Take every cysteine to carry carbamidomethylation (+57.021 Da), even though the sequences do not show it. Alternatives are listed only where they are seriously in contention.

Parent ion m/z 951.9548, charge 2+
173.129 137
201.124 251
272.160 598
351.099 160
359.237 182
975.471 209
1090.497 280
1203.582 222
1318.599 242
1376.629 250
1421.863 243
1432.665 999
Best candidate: SLAAQGGDIDLDDGTDLAR
Probability correct: 0.90
Modifications: none
Molecular formula: C77H127N23O33
Bonds covered: 8 of 18
From protein: Coatomer subunit beta (COP2, B8C072)
Location: 577-595
Precursor neutral mass: 1901.895 Da
Peak annotations: 173.13 a2 | 201.12 b2 | 272.16 b3 | 359.24 y3 | 975.47 y9 | 1090.50 y10 | 1203.58 y11 | 1318.60 y12 | 1432.67 y14

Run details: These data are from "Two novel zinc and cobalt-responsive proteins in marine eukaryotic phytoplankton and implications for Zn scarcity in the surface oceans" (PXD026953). Digestion enzyme: trypsin. The measurements were made on Q Exactive.